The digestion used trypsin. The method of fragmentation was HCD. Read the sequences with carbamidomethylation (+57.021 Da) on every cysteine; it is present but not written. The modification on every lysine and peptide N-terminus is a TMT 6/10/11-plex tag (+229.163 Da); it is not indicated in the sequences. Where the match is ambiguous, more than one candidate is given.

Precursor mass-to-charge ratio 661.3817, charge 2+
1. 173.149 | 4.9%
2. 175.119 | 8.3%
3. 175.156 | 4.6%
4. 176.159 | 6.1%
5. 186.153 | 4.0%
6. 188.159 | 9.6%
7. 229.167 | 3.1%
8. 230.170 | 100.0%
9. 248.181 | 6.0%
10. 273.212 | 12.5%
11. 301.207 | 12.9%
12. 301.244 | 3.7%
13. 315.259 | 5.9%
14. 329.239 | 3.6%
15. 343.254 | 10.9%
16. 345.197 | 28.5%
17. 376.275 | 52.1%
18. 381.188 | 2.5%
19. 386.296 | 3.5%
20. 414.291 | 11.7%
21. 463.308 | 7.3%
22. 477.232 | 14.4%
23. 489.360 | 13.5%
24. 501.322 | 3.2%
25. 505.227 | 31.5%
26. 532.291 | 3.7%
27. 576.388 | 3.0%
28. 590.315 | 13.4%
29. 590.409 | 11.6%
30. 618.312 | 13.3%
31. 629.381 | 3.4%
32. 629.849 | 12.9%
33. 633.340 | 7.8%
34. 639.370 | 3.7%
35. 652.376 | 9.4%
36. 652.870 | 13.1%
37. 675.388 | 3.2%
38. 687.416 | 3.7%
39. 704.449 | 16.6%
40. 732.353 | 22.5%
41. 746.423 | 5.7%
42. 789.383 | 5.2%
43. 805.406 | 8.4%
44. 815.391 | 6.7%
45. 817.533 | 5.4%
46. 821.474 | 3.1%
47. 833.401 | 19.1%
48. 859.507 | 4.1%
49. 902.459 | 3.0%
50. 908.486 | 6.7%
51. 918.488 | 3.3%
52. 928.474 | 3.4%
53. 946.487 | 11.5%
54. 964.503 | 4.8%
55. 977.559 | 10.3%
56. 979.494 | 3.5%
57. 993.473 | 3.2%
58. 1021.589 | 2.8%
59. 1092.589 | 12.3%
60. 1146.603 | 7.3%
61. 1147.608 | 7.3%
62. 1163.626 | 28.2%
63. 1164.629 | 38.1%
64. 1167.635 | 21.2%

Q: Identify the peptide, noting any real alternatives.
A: DCINTIK
ID confidence: very strong, 99%

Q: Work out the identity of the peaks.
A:
376.275  y1
489.360  y2
590.409  y3
704.449  y4
817.533  y5
977.559  y6
345.197  b1
505.227  b2
618.312  b3
732.353  b4
833.401  b5
946.487  b6
815.391  b5-H2O
928.474  b6-H2O
477.232  a2
590.315  a3
805.406  a5
918.488  a6
652.376  precursor-H2O²⁺
652.870  precursor-NH3²⁺
230.170  cleaved tag

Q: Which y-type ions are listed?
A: y1, y2, y3, y4, y5 and y6.